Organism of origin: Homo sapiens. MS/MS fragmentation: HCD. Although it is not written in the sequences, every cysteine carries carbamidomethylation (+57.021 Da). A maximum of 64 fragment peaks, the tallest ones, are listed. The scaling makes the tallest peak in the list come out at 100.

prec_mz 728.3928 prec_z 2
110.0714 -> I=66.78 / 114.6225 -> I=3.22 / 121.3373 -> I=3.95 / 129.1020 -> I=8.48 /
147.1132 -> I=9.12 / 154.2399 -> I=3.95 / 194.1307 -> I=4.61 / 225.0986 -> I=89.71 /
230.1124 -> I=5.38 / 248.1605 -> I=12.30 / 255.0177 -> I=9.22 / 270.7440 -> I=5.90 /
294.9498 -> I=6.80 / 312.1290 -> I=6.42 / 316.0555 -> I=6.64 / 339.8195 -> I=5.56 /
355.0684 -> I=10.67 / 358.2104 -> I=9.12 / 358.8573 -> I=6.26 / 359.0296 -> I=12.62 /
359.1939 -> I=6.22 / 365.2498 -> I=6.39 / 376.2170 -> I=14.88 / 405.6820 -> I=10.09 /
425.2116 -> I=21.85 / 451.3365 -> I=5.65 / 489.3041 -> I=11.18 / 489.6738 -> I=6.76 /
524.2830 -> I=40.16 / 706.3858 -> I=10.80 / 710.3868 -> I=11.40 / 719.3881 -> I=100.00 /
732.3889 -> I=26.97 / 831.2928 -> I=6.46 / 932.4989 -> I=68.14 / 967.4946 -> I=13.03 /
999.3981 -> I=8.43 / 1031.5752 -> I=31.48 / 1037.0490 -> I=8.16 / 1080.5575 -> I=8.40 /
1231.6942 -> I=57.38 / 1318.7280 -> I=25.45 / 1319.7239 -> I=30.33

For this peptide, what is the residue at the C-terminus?
Lysine [K].

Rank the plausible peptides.
HSSLVSLGGEIQTK
Estimated confidence: secure, 99%
Next best: none

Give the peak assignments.
ion	m/z
Imm-H	110.07
y1-H2O	129.10
y1	147.11
b2	225.10
internal QT	230.11
y2	248.16
b3	312.13
y3-H2O	358.21
y3-NH3	359.19
y3	376.22
b4	425.21
y4	489.30
b5	524.28
b7-H2O	706.39
precursor-H2O++	719.39
y7	732.39
y9	932.50
b10	967.49
y10	1031.58
b11	1080.56
y12	1231.69
y13	1318.73
y13 iso1	1319.72

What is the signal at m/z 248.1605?
At m/z 248.1605: y2, corresponding to the last 2 residues (TK), charge 1+.

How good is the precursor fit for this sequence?
Calculated m/z: 728.3937; error: -1.3 ppm.

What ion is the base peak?
m/z 719.3881 is due to precursor-H2O++, that is, the whole peptide after loss of water.